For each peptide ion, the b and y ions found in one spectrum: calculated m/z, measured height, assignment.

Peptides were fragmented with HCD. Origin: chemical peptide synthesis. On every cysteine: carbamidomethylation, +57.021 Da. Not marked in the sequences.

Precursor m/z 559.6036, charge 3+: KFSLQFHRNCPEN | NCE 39
133.061|100[y1+] 262.103|5[y2+] 276.171|14[b2+]
359.156|50[y3+] 363.203|7[b3+] 463.698|7[y7++]
579.812|14[b9++] 657.804|7[y10++] 659.827|14[b10++]
701.320|14[y11++] 774.854|10[y12++] 789.331|38[y6+]
926.390|38[y7+] 1073.458|29[y8+] 1201.517|10[y9+]

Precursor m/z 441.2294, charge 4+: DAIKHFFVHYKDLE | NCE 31
148.060|100[y1+] 187.071|32[b2+] 261.145|14[y2+]
283.158|10[b5++] 300.155|8[b3+] 402.698|31[y6++]
430.227|19[b7++] 445.556|10[y10+++] 462.915|9[b11+++]
479.761|5[b8++] 488.254|15[y11+++] 501.258|15[b12+++]
504.266|26[y4+] 525.766|16[y8++] 525.949|24[y12+++]
548.290|22[b9++] 549.628|15[y13+++] 565.309|8[b5+]
599.301|24[y9++] 629.822|9[b10++] 667.330|30[y5+]
667.830|49[y10++] 693.870|6[b11++] 712.378|10[b6+]
731.878|11[y11++] 751.383|8[b12++] 804.389|21[y6+]
859.446|9[b7+] 903.457|10[y7+] 1050.526|12[y8+]

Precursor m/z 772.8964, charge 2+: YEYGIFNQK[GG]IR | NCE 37
175.119|31[y1+] 288.203|14[y2+] 293.113|45[b2+]
530.341|15[y3+] 658.399|22[y4+] 772.442|53[y5+]
919.511|100[y6+] 1032.595|23[y7+] 1089.616|63[y8+]
1252.680|39[y9+]

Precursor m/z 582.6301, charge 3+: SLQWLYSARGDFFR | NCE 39
175.119|65[y1+] 201.123|40[b2+] 322.187|6[y2+]
329.182|16[b3+] 399.206|2[y6++] 434.725|8[y7++]
469.256|75[y3+] 478.241|36[y8++] 515.261|4[b4+]
559.773|70[y9++] 584.283|3[y4+] 616.315|82[y10++]
641.304|16[y5+] 709.354|100[y11++] 773.383|59[y12++]
829.926|2[y13++] 878.441|1[b7+] 1118.538|2[y9+]

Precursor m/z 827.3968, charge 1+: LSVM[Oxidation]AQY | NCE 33
201.123|66[b2+] 300.192|100[b3+] 310.140|27[y2+]
381.177|10[y3+] 447.227|73[b4+] 518.264|33[b5+]
528.212|12[y4+] 646.323|8[b6+]

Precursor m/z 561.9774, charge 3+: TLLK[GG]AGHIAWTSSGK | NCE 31
147.113|6[y1+] 204.134|8[y2+] 215.139|40[b2+]
291.166|7[y3+] 328.223|2[b3+] 378.198|9[y4+]
418.243|2[b7++] 474.785|1[b8++] 479.246|13[y5+]
493.756|4[y9++] 522.267|5[y10++] 557.786|14[y11++]
570.361|1[b4+] 603.343|2[b10++] 665.325|17[y6+]
678.855|57[y12++] 735.397|100[y13++] 791.939|7[y14++]
835.478|3[b7+] 849.446|11[y8+] 986.505|4[y9+]
1043.527|8[y10+] 1114.564|13[y11+]

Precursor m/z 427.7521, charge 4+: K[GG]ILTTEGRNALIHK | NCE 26
147.113|6[y1+] 235.160|1[b3++] 284.172|10[y2+]
285.684|1[b4++] 303.519|1[y8+++] 356.229|30[b2+]
380.216|4[y10+++] 397.256|5[y3+] 413.898|4[y11+++]
451.593|3[y12+++] 454.775|15[y8++] 469.313|15[b3+]
519.296|29[y9++] 564.312|5[b9++] 569.820|58[y10++]
599.831|3[b10++] 620.344|100[y11++] 676.886|19[y12++]
733.428|2[y13++]

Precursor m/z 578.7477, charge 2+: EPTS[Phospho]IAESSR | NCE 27
175.119|3[y1+] 227.103|1[b2+] 262.151|7[y2+]
349.183|27[y3+] 465.700|2[y8++] 478.226|36[y4+]
514.226|11[y9++] 549.263|100[y5+] 662.347|7[y6+]
829.345|6[y7+] 930.393|3[y8+]

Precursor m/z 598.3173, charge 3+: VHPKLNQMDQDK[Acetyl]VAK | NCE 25
218.150|1[y2+] 237.135|25[b2+] 474.758|1[b8++]
532.271|1[b9++] 730.409|3[y6+] 778.909|100[y13++]
845.436|5[y7+] 976.477|2[y8+]

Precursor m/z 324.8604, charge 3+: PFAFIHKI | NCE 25
132.102|6[y1+] 199.132|16[y3++] 245.128|45[b2+]
255.674|5[y4++] 260.197|51[y2+] 316.166|96[b3+]
329.208|21[y5++] 357.192|4[b6++] 364.726|21[y6++]
397.256|100[y3+] 421.240|7[b7++] 438.261|24[y7++]
463.234|29[b4+] 510.340|28[y4+] 576.318|4[b5+]
657.408|50[y5+] 728.445|43[y6+]

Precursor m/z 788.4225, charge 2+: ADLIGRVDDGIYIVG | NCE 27
175.108|28[y2+] 288.192|8[y3+] 300.155|6[b3+]
413.239|2[b4+] 451.255|4[y4+] 506.757|7[b10++]
563.299|26[b11++] 626.362|3[b6+] 644.830|49[b12++]
701.372|10[b13++] 725.430|2[b7+] 750.906|1[b14++]
840.457|4[b8+] 955.484|10[b9+] 1012.506|20[b10+]
1125.590|94[b11+] 1163.605|4[y11+] 1288.653|100[b12+]
1401.737|30[b13+]

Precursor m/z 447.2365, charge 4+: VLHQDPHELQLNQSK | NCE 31
147.113|14[y1+] 213.160|7[b2+] 234.145|29[y2+]
238.627|3[y4++] 295.169|3[y5++] 297.156|1[b5++]
319.491|3[b8+++] 350.219|26[b3+] 362.203|18[y3+]
399.872|3[b10+++] 414.212|25[b7++] 476.246|67[y4+]
478.733|95[b8++] 535.275|60[b9++] 548.791|1[y9++]
589.330|30[y5+] 593.304|100[b5+] 597.317|6[y10++]
599.304|43[b10++] 655.846|3[b11++] 690.357|4[b6+]
827.416|4[b7+] 956.458|5[b8+] 1069.542|3[b9+]

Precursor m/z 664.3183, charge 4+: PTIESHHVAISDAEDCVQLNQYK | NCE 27
147.113|19[y1+] 310.176|17[y2+] 429.882|6[b12+++]
438.235|16[y3+] 451.230|6[b8++] 486.749|16[b9++]
534.918|21[b15+++] 543.291|8[b10++] 552.278|49[y4+]
644.320|67[b12++] 665.362|65[y5+] 679.839|67[b13++]
744.360|63[b14++] 793.420|100[y6+] 801.873|65[b15++]
802.384|54[b7+] 881.889|52[b16++] 892.489|25[y7+]
901.453|6[b8+] 931.423|17[b17++] 995.452|13[b18++]
1052.519|6[y8+] 1085.574|6[b10+] 1167.546|6[y9+]

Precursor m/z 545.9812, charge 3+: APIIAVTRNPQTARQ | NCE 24
147.076|1[y1+] 169.097|20[b2+] 282.181|25[b3+]
350.690|6[y6++] 395.265|15[b4+] 411.763|2[b8++]
466.302|8[b5+] 468.785|3[b9++] 475.262|3[y4+]
485.762|5[y8++] 536.286|20[y9++] 565.371|3[b6+]
585.821|39[y10++] 621.339|100[y11++] 677.881|82[y12++]
700.374|3[y6+] 734.423|38[y13++] 782.950|4[y14++]
936.562|2[b9+]